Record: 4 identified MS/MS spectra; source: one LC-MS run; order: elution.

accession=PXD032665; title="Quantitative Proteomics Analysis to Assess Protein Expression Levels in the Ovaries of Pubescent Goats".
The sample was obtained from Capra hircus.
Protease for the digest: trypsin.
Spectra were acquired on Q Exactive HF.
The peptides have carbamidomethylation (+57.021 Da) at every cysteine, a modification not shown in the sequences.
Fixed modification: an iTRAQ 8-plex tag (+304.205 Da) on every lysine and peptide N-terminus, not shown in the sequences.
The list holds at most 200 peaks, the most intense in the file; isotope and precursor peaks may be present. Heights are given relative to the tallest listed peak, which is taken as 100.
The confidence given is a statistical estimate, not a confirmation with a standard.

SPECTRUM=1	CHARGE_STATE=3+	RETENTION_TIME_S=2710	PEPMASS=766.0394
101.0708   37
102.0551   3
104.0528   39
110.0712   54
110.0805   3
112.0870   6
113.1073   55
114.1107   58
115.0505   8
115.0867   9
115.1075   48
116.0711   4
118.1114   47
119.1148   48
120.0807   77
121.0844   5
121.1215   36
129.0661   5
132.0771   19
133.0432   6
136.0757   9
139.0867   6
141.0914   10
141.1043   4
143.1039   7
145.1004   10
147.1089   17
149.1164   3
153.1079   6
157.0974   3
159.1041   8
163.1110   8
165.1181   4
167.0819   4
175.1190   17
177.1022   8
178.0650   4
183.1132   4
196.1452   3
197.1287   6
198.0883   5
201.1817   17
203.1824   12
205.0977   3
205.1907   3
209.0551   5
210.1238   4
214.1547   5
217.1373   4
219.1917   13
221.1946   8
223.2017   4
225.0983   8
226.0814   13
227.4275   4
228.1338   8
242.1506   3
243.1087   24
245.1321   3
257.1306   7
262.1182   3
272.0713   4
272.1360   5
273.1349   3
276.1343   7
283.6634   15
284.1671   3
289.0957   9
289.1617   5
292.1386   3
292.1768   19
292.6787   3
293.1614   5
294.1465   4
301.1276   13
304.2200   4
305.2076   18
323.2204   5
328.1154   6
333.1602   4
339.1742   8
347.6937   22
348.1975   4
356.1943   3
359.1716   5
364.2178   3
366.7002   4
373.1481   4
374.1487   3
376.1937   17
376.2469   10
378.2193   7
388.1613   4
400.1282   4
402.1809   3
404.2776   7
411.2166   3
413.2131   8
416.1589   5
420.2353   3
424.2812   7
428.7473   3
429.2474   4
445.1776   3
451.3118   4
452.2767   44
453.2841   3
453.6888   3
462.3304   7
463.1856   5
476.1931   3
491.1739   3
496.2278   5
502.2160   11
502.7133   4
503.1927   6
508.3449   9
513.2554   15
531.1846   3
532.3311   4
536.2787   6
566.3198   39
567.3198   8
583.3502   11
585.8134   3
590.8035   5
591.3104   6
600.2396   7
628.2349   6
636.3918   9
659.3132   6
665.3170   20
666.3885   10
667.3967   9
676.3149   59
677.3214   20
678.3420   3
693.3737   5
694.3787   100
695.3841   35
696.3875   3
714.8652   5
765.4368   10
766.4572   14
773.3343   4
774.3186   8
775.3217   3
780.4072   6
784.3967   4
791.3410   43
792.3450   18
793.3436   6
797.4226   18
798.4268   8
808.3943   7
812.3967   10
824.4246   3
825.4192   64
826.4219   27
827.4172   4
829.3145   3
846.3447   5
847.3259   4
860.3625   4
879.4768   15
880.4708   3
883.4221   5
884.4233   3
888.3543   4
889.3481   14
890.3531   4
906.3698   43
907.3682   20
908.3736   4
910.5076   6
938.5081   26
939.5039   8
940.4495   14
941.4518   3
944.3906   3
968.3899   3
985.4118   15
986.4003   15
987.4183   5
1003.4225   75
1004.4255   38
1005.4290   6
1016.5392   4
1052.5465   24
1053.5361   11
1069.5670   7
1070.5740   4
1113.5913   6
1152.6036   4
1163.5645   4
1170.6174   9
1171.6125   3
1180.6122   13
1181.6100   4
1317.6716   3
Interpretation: FNQMLNQIPN[Deamidated]DYHSNR 90%
Modifications: deamidation on N10 | Calculated monoisotopic mass: 2295.1009 Da | Bonds covered: 15 of 15 | Observed mass: 2295.096 Da
Fragment matches:
175.1190  y1
289.1617  y2
376.1937  y3
513.2554  y4
257.1306  y4^2+
676.3149  y5
791.3410  y6
906.3698  y7
453.6888  y7^2+
1003.4225  y8
502.2160  y8^2+
452.2767  b1
566.3198  b2
694.3787  b3
825.4192  b4
938.5081  b5
1052.5465  b6
1180.6122  b7
272.1360  y2-17
359.1716  y3-17
496.2278  y4-17
773.3343  y6-18
774.3186  y6-17
888.3543  y7-18
889.3481  y7-17
445.1776  y7-17^2+
985.4118  y8-18
986.4003  y8-17
808.3943  b4-17
1163.5645  b7-17
424.2812  a1
666.3885  a3
797.4226  a4
910.5076  a5
214.1547  internal QI-28
217.1373  internal ML-28
225.0983  internal HS
228.1338  internal LN
242.1506  internal QI
243.1087  internal NQ
245.1321  internal ML
273.1349  internal YH-28
301.1276  internal YH
328.1154  internal PN[Deamidated]D
356.1943  internal LNQ
374.1487  internal NQM
388.1613  internal YHS
416.1589  internal DYH
491.1739  internal PN[Deamidated]DY
531.1846  internal N[Deamidated]DYH
628.2349  internal PN[Deamidated]DYH
101.0708  Imm-Q
104.0528  Imm-M
110.0712  Imm-H
112.0870  Imm-R-17
136.0757  Imm-Y
113.1073  reporter ion
114.1107  reporter ion
115.1075  reporter ion
118.1114  reporter ion
119.1148  reporter ion
121.1215  reporter ion
453.2841  b1 isotope
502.7133  y8^2+ isotope
567.3198  b2 isotope
667.3967  a3 isotope
677.3214  y5 isotope
695.3841  b3 isotope
696.3875  b3 2nd isotope
775.3217  y6-17 isotope
792.3450  y6 isotope
793.3436  y6 2nd isotope
798.4268  a4 isotope
826.4219  b4 isotope
890.3531  y7-17 isotope
907.3682  y7 isotope
908.3736  y7 2nd isotope
939.5039  b5 isotope
1004.4255  y8 isotope
1005.4290  y8 2nd isotope
1181.6100  b7 isotope

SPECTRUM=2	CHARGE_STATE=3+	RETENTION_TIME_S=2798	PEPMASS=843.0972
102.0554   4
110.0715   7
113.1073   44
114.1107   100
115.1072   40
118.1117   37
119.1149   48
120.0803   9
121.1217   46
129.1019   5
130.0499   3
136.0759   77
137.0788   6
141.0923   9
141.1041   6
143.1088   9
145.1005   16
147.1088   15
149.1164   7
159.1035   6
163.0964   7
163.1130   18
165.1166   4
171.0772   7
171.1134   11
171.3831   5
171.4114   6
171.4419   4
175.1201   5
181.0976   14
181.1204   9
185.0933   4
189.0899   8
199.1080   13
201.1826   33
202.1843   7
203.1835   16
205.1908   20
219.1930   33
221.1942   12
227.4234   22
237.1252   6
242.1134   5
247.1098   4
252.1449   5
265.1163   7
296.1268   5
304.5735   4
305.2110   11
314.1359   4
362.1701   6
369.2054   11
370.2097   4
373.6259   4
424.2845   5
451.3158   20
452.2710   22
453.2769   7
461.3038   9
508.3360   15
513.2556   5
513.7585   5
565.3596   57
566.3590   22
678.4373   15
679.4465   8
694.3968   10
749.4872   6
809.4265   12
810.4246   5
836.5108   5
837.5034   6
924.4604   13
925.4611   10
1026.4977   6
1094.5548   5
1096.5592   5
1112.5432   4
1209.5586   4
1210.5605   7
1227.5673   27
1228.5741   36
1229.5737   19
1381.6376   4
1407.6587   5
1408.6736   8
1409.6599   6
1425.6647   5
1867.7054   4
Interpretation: FLEDDTSDPTYTSALGGK picked at isotope +2 99%
Modifications: only the fixed ones | Calculated monoisotopic mass: 2524.2794 Da | Bonds covered: 13 of 17 | Observed mass: 2526.270 Da (M+2 peak)
Fragment matches:
451.3158  y1
508.3360  y2
678.4373  y4
749.4872  y5
836.5108  y6
452.2710  b1
565.3596  b2
694.3968  b3
809.4265  b4
924.4604  b5
1112.5432  b7
1227.5673  b8
1425.6647  b10
1209.5586  b8-18
1407.6587  b10-18
424.2845  a1
314.1359  internal DPT
362.1701  internal PTY
102.0554  Imm-E
136.0759  Imm-Y
305.2110  intact tag
113.1073  reporter ion
114.1107  reporter ion
115.1072  reporter ion
118.1117  reporter ion
119.1149  reporter ion
121.1217  reporter ion
137.0788  Imm-Y isotope
453.2769  b1 isotope
566.3590  b2 isotope
679.4465  y4 isotope
810.4246  b4 isotope
925.4611  b5 isotope
1210.5605  b8-18 isotope
1228.5741  b8 isotope
1229.5737  b8 2nd isotope
1408.6736  b10-18 isotope

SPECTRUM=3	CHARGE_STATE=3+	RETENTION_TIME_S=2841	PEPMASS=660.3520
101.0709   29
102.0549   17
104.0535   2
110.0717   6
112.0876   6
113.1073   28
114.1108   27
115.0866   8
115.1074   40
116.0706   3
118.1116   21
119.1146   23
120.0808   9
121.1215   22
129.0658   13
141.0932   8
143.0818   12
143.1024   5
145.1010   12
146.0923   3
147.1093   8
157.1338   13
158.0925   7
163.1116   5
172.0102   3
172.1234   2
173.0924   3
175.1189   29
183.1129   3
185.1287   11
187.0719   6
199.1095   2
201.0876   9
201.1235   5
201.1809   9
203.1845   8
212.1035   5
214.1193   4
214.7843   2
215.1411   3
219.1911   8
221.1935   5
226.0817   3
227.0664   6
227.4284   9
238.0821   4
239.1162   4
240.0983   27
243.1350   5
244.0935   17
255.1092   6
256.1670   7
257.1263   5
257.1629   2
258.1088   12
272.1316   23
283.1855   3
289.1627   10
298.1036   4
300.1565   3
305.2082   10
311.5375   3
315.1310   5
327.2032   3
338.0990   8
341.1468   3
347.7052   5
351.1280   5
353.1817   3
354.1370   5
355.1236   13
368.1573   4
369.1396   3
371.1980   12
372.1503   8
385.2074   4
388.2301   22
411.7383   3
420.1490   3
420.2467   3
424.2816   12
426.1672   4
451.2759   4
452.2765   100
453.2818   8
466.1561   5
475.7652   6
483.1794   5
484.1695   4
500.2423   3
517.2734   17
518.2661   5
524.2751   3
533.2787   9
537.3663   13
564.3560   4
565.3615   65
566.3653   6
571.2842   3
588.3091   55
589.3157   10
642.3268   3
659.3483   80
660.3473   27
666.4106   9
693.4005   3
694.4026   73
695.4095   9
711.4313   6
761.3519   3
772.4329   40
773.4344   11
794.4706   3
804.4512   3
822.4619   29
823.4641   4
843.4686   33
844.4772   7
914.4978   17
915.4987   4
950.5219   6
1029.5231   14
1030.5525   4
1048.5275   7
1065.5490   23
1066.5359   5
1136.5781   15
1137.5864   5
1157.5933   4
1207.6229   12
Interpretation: FLEQQN[Deamidated]AALAAEVNR 99%
Modifications: deamidation on N6 | Calculated monoisotopic mass: 1978.0427 Da | Bonds covered: 13 of 14 | Observed mass: 1978.034 Da
Fragment matches:
175.1189  y1
289.1627  y2
388.2301  y3
517.2734  y4
588.3091  y5
772.4329  y7
843.4686  y8
914.4978  y9
1029.5231  y10
1157.5933  y11
452.2765  b1
565.3615  b2
694.4026  b3
822.4619  b4
950.5219  b5
1065.5490  b6
1136.5781  b7
1207.6229  b8
158.0925  y1-17
272.1316  y2-17
371.1980  y3-17
500.2423  y4-17
571.2842  y5-17
642.3268  y6-17
804.4512  b4-18
1048.5275  b6-17
424.2816  a1
537.3663  a2
666.4106  a3
794.4706  a4
115.0866  internal AA-28
143.0818  internal AA
157.1338  internal AL-28
173.0924  internal AE-28
185.1287  internal AL
187.0719  internal N[Deamidated]A
201.0876  internal AE
214.1193  internal VN
240.0983  internal EQ-18
243.1350  internal LE
244.0935  internal QN[Deamidated]
256.1670  internal AAL
257.1263  internal QQ
258.1088  internal EQ
300.1565  internal AEV
315.1310  internal QN[Deamidated]A
327.2032  internal AALA
372.1503  internal QQN[Deamidated]
385.2074  internal LAAE
101.0709  Imm-Q
102.0549  Imm-E
112.0876  Imm-R-17
113.1073  reporter ion
114.1108  reporter ion
115.1074  reporter ion
118.1116  reporter ion
119.1146  reporter ion
121.1215  reporter ion
453.2818  b1 isotope
566.3653  b2 isotope
589.3157  y5 isotope
695.4095  b3 isotope
773.4344  y7 isotope
823.4641  b4 isotope
844.4772  y8 isotope
915.4987  y9 isotope
1137.5864  b7 isotope

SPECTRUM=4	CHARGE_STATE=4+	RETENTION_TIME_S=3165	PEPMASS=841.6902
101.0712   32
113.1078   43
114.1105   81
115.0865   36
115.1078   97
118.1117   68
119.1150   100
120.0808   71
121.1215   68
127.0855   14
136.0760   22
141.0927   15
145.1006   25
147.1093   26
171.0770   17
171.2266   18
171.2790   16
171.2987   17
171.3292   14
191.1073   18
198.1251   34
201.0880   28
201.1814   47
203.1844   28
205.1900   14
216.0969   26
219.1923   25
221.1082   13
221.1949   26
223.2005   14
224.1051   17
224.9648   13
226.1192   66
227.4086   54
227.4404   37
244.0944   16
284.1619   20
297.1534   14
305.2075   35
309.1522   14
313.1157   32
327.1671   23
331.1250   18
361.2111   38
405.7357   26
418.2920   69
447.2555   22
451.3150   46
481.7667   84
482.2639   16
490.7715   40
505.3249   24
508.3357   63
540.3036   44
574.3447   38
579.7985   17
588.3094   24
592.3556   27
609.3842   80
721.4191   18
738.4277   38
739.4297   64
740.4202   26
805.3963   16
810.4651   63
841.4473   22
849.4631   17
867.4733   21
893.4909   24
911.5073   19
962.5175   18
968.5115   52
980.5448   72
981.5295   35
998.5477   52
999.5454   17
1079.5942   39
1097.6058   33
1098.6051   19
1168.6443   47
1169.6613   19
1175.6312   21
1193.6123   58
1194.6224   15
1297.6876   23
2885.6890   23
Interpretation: LSSFATSVAEDQSVASLTAPQTEETGK picked at isotope +1 98%
Modifications: only the fixed ones | Calculated monoisotopic mass: 3361.7350 Da | Bonds covered: 17 of 26 | Observed mass: 3362.732 Da (M+1 peak)
Fragment matches:
451.3150  y1
508.3357  y2
609.3842  y3
738.4277  y4
867.4733  y5
968.5115  y6
1193.6123  y8
418.2920  b1
505.3249  b2
592.3556  b3
739.4297  b4
810.4651  b5
911.5073  b6
998.5477  b7
1097.6058  b8
1168.6443  b9
1297.6876  b10
849.4631  y5-18
588.3094  y8-18^2+
574.3447  b3-18
721.4191  b4-18
893.4909  b6-18
1079.5942  b8-18
216.0969  internal QS
226.1192  internal PQ
297.1534  internal APQ
331.1250  internal DQS
101.0712  Imm-Q
113.1078  reporter ion
114.1105  reporter ion
115.1078  reporter ion
118.1117  reporter ion
119.1150  reporter ion
121.1215  reporter ion
999.5454  b7 isotope
1098.6051  b8 isotope
1194.6224  y8 isotope